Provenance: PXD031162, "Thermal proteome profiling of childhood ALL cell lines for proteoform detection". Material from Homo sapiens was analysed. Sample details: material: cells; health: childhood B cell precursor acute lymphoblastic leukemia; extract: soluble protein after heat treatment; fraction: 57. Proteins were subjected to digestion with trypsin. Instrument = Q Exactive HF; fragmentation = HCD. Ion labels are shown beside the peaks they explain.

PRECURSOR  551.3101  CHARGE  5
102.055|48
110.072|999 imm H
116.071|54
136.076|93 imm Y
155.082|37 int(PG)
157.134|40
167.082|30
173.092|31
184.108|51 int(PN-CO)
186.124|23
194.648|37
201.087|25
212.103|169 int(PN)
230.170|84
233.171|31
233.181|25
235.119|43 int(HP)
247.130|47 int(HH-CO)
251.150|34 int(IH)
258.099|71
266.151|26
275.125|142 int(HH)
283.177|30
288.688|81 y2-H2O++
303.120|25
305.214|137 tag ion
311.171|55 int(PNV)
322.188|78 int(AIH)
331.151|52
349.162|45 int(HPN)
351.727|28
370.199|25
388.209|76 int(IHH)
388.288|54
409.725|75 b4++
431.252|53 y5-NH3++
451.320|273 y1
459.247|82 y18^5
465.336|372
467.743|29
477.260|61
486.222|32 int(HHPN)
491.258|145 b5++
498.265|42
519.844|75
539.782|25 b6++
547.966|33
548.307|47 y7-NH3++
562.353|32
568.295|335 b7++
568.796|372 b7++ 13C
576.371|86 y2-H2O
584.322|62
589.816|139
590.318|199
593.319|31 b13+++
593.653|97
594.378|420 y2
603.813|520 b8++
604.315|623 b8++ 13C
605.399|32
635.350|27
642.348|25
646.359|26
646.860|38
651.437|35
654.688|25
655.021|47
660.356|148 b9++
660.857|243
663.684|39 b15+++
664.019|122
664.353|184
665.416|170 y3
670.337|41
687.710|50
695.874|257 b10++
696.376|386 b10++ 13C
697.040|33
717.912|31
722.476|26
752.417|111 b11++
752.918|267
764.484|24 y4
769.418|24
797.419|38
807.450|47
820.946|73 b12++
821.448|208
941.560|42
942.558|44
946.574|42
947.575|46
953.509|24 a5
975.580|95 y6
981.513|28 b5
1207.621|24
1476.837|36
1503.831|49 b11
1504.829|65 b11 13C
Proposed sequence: (+304.21)-RDQNYPGAIAIHHPNVAE(+14.02)K(+304.21)
Reliability: 0.90
PTMs: a TMTpro tag on the N-terminus, methylation on E18 and a TMTpro tag on K19
Formula: C110[13C]14H196N32[15N]4O34
Error: +2.7 ppm
Source protein: Protease 1 (P15636)
Residues: 342-360
Taxon: Achromobacter lyticus
Measured neutral mass: 2751.514 Da
Order not fixed by the main ion series: D2-N4, P14-N15